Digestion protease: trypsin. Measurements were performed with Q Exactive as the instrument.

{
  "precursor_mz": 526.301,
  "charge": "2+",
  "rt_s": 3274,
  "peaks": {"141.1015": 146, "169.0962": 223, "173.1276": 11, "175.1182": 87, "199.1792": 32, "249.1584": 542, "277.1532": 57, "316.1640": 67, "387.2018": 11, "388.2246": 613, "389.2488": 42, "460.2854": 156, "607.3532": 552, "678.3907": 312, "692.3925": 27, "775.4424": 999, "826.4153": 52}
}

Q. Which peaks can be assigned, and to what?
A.
y1 175.1182
y3 389.2488
y4 460.2854
y5 607.3532
y6 678.3907
y7 775.4424
y7 2+ 388.2246
b2 277.1532
a2 249.1584
PA-CO internal 141.1015
PA internal 169.0962
PAF internal 316.1640
PAFA internal 387.2018

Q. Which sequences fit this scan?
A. YIPAFALTR (high)

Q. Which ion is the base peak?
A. At m/z 775.4424 the ion is y7, which denotes the last 7 residues (PAFALTR), charge 1+.

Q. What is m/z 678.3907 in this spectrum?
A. mz=678.3907; ion=y6; description=the last 6 residues (AFALTR), charge 1+

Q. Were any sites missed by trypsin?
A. No missed cleavages.